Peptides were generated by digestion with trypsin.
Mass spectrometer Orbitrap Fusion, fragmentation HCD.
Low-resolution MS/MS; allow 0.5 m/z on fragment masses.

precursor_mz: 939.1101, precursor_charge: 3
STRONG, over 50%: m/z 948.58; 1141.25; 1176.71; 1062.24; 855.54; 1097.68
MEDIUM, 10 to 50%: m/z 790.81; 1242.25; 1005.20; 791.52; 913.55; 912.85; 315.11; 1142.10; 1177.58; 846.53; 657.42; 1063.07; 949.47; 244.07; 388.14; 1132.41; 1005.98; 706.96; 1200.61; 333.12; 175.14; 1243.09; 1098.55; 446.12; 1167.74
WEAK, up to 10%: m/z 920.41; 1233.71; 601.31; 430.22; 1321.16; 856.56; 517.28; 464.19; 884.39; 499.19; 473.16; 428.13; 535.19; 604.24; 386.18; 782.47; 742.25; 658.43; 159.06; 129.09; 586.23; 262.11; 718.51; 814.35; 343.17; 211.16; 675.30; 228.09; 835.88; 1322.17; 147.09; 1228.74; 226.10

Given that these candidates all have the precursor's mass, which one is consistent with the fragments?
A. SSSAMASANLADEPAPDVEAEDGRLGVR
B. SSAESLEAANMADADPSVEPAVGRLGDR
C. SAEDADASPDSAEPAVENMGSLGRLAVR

Choose A, SSSAMASANLADEPAPDVEAEDGRLGVR. Match counts for b and y ions: 23 for A, 5 for B and 3 for C.

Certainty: secure
Assignments:
a_2 147.09
y_1 or b_2 175.14
b_3-H2O 244.07
b_3 262.11
b_4-H2O 315.11
b_4 333.12
b_5-H2O 446.12
b_5 464.19
b_6-H2O 517.28
b_6 535.19
b_7-H2O 604.24
y_6 657.42
y_6 13C 658.43
b_8-H2O 675.30
y_13^2 706.96
y_15^2 790.81
y_16^2 855.54
y_8-NH3 884.39
y_17^2 912.85
b_10 920.41
y_18^2 948.58
y_19^2 1005.20
y_20^2 1062.24
y_21^2 1097.68
y_22^2 1141.25
y_23-H2O^2 1167.74
y_23^2 1176.71
y_11 1200.61
y_24^2 1242.25
y_26^2 or b_27^2 1321.16